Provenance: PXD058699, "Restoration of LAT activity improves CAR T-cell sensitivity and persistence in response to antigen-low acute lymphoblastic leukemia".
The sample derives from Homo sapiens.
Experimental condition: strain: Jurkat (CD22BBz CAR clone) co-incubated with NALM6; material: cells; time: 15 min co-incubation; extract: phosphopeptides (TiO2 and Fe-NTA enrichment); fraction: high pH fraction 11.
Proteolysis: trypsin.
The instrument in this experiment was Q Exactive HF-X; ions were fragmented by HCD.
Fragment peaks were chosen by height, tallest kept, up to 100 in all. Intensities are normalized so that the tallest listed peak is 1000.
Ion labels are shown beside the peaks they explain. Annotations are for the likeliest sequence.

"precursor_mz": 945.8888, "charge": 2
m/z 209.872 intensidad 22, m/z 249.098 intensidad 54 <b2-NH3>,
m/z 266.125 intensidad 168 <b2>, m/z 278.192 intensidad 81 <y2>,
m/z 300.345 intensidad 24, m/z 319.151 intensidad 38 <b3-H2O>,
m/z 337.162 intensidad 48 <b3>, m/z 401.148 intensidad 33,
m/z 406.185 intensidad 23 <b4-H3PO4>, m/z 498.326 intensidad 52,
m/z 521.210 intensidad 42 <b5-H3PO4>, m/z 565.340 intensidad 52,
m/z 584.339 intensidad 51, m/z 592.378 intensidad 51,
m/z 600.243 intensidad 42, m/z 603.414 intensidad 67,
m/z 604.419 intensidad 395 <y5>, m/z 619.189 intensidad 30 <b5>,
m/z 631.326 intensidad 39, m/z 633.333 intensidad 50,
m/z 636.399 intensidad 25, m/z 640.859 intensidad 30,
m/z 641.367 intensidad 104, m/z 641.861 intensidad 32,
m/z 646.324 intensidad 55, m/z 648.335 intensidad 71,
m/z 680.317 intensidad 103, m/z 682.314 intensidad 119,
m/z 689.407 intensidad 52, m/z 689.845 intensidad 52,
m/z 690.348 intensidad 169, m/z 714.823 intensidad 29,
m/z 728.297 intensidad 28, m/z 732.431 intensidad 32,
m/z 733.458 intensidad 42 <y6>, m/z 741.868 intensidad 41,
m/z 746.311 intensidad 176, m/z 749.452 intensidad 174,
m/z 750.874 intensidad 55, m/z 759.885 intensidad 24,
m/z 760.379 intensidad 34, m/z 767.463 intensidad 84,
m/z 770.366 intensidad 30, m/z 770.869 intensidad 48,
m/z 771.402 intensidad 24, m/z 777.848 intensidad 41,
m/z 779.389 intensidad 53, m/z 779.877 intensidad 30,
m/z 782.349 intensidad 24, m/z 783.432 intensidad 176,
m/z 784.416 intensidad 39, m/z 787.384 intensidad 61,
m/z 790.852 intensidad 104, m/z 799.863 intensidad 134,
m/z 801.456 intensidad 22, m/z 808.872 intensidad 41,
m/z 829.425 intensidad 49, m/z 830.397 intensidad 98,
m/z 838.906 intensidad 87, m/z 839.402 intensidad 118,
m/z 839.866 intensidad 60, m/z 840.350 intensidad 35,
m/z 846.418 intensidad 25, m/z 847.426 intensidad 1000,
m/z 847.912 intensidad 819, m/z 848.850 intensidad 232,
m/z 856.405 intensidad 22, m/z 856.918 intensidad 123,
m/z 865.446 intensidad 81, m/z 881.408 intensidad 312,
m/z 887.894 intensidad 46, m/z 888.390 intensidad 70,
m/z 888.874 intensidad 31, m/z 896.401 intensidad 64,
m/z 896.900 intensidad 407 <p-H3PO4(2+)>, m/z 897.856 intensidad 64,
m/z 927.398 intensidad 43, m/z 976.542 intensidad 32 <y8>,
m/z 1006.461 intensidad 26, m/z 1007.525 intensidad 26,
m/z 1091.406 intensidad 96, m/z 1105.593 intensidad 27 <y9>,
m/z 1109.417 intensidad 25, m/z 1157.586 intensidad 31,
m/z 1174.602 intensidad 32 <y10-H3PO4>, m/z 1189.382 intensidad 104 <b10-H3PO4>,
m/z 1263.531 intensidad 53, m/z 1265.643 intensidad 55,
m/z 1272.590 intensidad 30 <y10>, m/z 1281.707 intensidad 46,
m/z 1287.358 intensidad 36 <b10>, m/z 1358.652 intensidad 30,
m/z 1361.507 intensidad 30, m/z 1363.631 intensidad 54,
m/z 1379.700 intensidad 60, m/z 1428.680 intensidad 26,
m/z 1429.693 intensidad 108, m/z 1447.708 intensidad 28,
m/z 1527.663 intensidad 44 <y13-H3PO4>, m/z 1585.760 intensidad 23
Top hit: HQAS(ph)DS(ph)ENEEPPK(+4)PR(+6) [99%]
Formula: C64[13C]6H107[2H]4N23O34P2
Backbone bonds with an ion: 8 of 14
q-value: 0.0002
Species: Homo sapiens